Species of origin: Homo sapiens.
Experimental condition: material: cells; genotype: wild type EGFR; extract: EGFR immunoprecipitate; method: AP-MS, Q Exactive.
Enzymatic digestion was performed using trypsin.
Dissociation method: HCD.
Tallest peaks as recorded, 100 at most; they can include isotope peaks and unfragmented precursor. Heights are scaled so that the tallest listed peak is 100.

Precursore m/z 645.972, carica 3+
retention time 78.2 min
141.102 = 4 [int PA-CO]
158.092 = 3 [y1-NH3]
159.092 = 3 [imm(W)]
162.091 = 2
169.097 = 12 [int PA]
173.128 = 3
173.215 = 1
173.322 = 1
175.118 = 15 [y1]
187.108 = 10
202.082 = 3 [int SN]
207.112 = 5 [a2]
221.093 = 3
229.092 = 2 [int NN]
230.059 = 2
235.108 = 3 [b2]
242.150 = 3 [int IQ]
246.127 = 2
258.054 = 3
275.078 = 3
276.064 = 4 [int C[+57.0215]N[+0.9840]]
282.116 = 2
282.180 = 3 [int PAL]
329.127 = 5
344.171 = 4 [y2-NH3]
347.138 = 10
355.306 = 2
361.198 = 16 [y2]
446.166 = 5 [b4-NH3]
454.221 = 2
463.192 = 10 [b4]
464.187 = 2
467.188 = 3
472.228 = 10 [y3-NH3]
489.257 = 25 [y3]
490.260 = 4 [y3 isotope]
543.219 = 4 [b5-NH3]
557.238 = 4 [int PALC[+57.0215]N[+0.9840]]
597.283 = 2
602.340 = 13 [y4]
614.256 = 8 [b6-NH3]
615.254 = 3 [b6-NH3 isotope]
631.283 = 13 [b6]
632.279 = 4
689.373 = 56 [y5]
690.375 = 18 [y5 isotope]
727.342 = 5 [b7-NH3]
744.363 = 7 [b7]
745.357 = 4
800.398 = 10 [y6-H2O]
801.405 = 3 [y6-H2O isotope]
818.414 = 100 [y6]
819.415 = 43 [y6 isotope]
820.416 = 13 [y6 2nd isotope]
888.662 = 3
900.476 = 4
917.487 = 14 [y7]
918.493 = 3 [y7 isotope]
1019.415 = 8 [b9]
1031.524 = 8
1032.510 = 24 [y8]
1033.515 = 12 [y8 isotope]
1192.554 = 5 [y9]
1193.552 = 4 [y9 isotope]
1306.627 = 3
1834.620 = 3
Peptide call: FSNNPALC[+57.0215]N[+0.9840]VESIQWR (confidence 0.99)
Modified residues: carbamidomethylation on C8 and deamidation on N9; Matched intensity: 85%; Cleavages seen: 12 of 15; Protein's organism: Homo sapiens